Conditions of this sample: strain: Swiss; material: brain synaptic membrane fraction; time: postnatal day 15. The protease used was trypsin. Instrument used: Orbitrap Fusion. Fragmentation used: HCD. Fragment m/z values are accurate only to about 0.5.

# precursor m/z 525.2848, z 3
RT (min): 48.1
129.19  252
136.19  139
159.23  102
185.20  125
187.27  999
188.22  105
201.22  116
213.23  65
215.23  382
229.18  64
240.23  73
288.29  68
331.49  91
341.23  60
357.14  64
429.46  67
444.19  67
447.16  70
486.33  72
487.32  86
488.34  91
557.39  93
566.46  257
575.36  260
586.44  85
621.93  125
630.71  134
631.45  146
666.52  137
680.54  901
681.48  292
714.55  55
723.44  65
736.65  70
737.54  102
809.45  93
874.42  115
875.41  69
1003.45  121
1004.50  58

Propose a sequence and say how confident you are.
TLVEKEWLSFGHK
Estimated probability: 99%

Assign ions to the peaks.
  129.19 y1-H2O
  159.23 Imm-W
  187.27 a2
  215.23 b2
  288.29 y5^2
  341.23 y3
  488.34 y4
  557.39 y9-H2O^2 or y5-H2O
  566.46 y9^2
  575.36 y5
  621.93 y10-H2O^2
  630.71 y10^2
  680.54 y11^2
  714.55 b12^2
  874.42 y7
  875.41 y7 13C
  1003.45 y8
  1004.50 y8 13C